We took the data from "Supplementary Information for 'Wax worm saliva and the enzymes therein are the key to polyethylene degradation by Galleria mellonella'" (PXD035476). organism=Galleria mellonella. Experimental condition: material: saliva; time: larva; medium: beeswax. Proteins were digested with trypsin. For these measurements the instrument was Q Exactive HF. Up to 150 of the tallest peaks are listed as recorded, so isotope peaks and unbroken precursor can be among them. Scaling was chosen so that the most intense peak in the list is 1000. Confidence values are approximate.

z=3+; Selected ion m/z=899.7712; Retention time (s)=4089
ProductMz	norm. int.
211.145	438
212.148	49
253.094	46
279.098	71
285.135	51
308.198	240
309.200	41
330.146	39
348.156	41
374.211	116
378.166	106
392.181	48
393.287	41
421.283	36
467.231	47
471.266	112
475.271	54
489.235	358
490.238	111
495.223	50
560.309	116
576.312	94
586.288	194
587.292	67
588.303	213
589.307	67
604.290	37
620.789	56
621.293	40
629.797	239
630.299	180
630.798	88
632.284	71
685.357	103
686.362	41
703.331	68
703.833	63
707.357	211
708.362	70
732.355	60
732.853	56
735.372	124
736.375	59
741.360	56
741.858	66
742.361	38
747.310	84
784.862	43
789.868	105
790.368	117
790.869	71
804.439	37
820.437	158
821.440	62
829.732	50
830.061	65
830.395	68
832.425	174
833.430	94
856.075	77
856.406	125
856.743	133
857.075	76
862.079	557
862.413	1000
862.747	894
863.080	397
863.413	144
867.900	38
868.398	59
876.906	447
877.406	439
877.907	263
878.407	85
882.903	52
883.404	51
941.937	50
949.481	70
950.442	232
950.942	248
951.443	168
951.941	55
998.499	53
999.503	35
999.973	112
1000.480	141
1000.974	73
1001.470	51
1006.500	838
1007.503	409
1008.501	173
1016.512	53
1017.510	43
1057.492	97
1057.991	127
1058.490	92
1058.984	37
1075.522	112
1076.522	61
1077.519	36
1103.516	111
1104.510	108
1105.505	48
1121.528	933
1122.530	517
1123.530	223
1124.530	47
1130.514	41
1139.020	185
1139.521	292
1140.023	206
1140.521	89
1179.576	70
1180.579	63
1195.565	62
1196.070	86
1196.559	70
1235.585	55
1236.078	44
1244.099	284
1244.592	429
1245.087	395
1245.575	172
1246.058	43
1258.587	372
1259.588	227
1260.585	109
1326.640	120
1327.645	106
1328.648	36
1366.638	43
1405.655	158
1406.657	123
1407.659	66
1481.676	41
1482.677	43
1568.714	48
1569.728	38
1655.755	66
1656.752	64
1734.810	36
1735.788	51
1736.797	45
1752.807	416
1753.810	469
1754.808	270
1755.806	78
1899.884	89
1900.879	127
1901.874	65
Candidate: IPPIYDVFPSYFHN(deam)GEIMTTAQR
How sure: 99%
Mods: deamidation on N14
Mass error: -1.0 ppm
Share of listed intensity explained: 86%
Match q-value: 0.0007
Protein: Acidic juvenile hormone-suppressible protein 1 (LOC113516266, A0ABM3N002)
Species: Galleria mellonella
Precursor neutral mass: 2696.292 Da
Order not shown by the fragments: T19-R23
Peak annotations: 211.15 b2; 212.15 b2 iso1; 253.09 int(HN(deam)); 279.10 int(YD); 285.14 int(FH); 308.20 b3; 309.20 b3 iso1; 330.15 int(PSY-H2O); 348.16 int(PSY); 374.21 int(PIY); 378.17 int(YDV); 392.18 int(IYD); 393.29 a4; 421.28 b4; 489.24 int(PIYD); 490.24 int(PIYD) iso1; 495.22 int(FPSY); 576.31 y5; 586.29 int(PPIYD); 587.29 int(PPIYD) iso1; 588.30 int(PIYDV); 589.31 int(PIYDV) iso1; 620.79 y11-H2O++; 621.29 y11-H2O++ iso1; 629.80 y11++; 630.30 y11++ iso1; 630.80 y11++ iso2; 632.28 int(PSYFH); 685.36 int(PPIYDV); 686.36 int(PPIYDV) iso1; 703.33 y12++; 703.83 y12++ iso1; 707.36 y6; 708.36 y6 iso1; 735.37 int(PIYDVF); 736.38 int(PIYDVF) iso1; 747.31 int(PSYFHN(deam)); 784.86 y13++; 820.44 y7; 821.44 y7 iso1; 829.73 y21+++; 830.06 y21+++ iso1; 830.40 y21+++ iso2; 862.08 y22+++; 862.41 y22+++ iso1; 862.75 y22+++ iso2; 863.08 y22+++ iso3; 867.90 y15-H2O++; 868.40 y15-NH3++; 876.91 y15++; 877.41 y15++ iso1; 877.91 y15++ iso2; 878.41 y15++ iso3; 949.48 y8; 950.44 y16++; 950.94 y16++ iso1; 951.44 y16++ iso2; 951.94 y16++ iso3; 999.97 y17++; 1000.48 y17++ iso1; 1000.97 y17++ iso2; 1001.47 y17++ iso3; 1006.50 y9; 1007.50 y9 iso1; 1008.50 y9 iso2; 1057.49 y18++; 1057.99 y18++ iso1; 1058.49 y18++ iso2; 1058.98 y18++ iso3; 1103.52 y10-H2O; 1104.51 y10-H2O iso1; 1105.51 y10-H2O iso2; 1121.53 y10; 1122.53 y10 iso1; 1123.53 y10 iso2; 1124.53 y10 iso3; 1130.51 y19-NH3++; 1139.02 y19++; 1139.52 y19++ iso1; 1140.02 y19++ iso2; 1140.52 y19++ iso3; 1195.57 y20++; 1196.07 y20++ iso1; 1235.59 y21-NH3++; 1236.08 y21-NH3++ iso1; 1244.10 y21++; 1244.59 y21++ iso1; 1245.09 y21++ iso2; 1258.59 y11; 1259.59 y11 iso1; 1260.59 y11 iso2; 1405.66 y12; 1406.66 y12 iso1; 1407.66 y12 iso2; 1568.71 y13; 1569.73 y13 iso1; 1655.76 y14; 1656.75 y14 iso1; 1734.81 y15-H2O; 1735.79 y15-NH3; 1736.80 y15-NH3 iso1; 1752.81 y15; 1753.81 y15 iso1; 1754.81 y15 iso2; 1755.81 y15 iso3; 1899.88 y16; 1900.88 y16 iso1; 1901.87 y16 iso2